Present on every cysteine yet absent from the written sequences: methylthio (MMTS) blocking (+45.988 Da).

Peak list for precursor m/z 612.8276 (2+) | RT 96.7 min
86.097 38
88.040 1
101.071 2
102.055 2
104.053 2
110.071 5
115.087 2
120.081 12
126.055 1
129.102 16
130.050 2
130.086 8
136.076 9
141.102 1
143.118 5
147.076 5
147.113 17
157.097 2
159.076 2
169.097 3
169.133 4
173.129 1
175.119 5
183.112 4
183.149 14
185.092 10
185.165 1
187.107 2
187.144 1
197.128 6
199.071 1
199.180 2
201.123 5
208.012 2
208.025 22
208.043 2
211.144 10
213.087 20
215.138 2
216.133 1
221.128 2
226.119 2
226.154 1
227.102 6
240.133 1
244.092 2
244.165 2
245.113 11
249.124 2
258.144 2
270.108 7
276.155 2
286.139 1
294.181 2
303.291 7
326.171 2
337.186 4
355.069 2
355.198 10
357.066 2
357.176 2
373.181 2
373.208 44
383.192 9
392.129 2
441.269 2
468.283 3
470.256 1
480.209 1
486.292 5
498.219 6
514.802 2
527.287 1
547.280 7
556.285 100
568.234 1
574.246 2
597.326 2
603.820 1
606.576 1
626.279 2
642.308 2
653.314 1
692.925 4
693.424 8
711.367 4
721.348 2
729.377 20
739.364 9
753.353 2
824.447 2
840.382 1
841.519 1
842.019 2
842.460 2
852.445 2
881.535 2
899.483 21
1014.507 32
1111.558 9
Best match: LPDGIDQLPEK 0.99
Error: +0.7 ppm
Cleavages seen: 9 of 10
Protein match: MORC family CW-type zinc finger protein 3 (Morc3, F7BJB9)
Residues: 422-432
Observed mass: 1223.641 Da
Matched peaks:
ion	m/z
y10++	556.285
y3+	373.208
imm. L/I	86.097
y9+	1014.507
y8+	899.483
y6+	729.377
internal PD	213.087
y1+	147.113
y1-H2O+	129.102
a2+	183.149
y3-H2O+	355.198
b2+	211.144
internal PD-CO	185.092
y10+	1111.558
b7+	739.364
b4+	383.192
y1-NH3+	130.086
internal PDG	270.108
y10-H2O++	547.280
internal PDGID	498.219
internal PE	227.102
y4+	486.292
y6-H2O+	711.367
y4-H2O+	468.283
b3+	326.171
y7+	842.460
imm. E	102.055
b8+	852.445
y2-H2O+	258.144
y2+	276.155
internal DQ	244.092
imm. Q	101.071
b7-H2O+	721.348
y7-H2O+	824.447
internal IDQ	357.176
y5-NH3+	597.326
internal PDGIDQ	626.279
internal DGI	286.139
precursor-H2O++	603.820
imm. D	88.040

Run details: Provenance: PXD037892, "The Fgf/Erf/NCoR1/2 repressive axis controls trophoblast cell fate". Biological source: Mus musculus. Conditions of this sample: strain: TSGFP trophoblast stem cell line; material: trophoblast stem cells; genotype: Tbl1x-3xFlag overexpression; treatment: PD0325901; dose: 3 µM; extract: anti-FLAG co-immunoprecipitation of nuclear extract, on-bead digest; method: Q Exactive HF. Proteolysis was carried out with trypsin. Fragmentation type: HCD.